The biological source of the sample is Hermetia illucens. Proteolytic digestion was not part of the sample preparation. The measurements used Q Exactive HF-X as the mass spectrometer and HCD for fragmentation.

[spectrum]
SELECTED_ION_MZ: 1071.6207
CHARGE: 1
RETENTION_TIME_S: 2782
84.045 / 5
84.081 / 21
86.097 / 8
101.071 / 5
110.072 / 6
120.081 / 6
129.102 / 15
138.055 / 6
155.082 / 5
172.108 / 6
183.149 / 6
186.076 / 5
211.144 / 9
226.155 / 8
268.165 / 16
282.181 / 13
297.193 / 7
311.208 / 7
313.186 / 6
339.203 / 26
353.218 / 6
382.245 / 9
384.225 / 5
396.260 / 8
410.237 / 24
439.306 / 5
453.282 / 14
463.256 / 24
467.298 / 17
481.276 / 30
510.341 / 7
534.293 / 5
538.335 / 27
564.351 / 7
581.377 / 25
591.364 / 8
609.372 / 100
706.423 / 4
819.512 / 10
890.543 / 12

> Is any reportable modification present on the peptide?
No, none to report.

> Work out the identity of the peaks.
463.26 is y4; 534.29 is y5; 226.16 is b2; 396.26 is b4; 467.30 is b5; 538.34 is b6; 609.37 is b7; 706.42 is b8; 819.51 is b9; 890.54 is b10; 591.36 is b7-H2O; 439.31 is a5; 510.34 is a6; 581.38 is a7; 155.08 is internal-PG; 183.15 is internal-PL-CO; 211.14 is internal-PL; 268.17 is internal-PGL; 282.18 is internal-APL; 313.19 is internal-GLAA; 339.20 is internal-PGLA; 353.22 is internal-AAPL; 410.24 is internal-PGLAA; 481.28 is internal-PGLAAA; 84.08 is immonium K-NH3; 86.10 is immonium L/I

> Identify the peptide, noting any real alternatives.
1) KPGLAAAPLAY (99%)

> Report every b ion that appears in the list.
b2, b4, b5, b6, b7, b8, b9 and b10.